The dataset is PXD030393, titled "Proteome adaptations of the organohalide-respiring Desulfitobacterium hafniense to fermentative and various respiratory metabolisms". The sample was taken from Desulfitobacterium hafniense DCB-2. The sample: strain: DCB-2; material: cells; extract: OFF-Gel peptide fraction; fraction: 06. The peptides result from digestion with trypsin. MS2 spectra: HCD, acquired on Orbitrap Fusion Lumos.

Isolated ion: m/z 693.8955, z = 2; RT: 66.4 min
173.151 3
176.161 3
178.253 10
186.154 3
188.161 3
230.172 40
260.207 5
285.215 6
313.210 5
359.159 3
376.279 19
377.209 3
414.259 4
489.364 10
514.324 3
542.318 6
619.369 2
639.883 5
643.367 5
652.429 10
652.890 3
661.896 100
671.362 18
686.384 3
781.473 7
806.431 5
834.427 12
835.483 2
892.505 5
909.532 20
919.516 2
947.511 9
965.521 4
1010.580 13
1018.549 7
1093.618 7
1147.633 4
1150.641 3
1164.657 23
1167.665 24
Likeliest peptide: [+229.1629]-M[+15.9949]TQEYLK[+229.1629] (almost certain)
Modifications: a TMT 6/10/11-plex tag on the N-terminus, oxidation on M1 and a TMT 6/10/11-plex tag on K7 | Intensity explained: 66% | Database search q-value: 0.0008 | Taxon: Desulfitobacterium hafniense | Observed mass: 1385.776 Da | Order taken from the database: none
Annotation: 661.896 p-CH4SO++, 230.172 tag ion, 909.532 y5, 376.279 y1, 671.362 b4-CH4SO, 1010.580 y6, 834.427 b5-CH4SO, 489.364 y2, 652.429 y3, 947.511 b6-CH4SO, 781.473 y4, 542.318 b3-CH4SO, 892.505 y5-NH3, 414.259 b2-CH4SO, 377.209 b1, 359.159 int TQE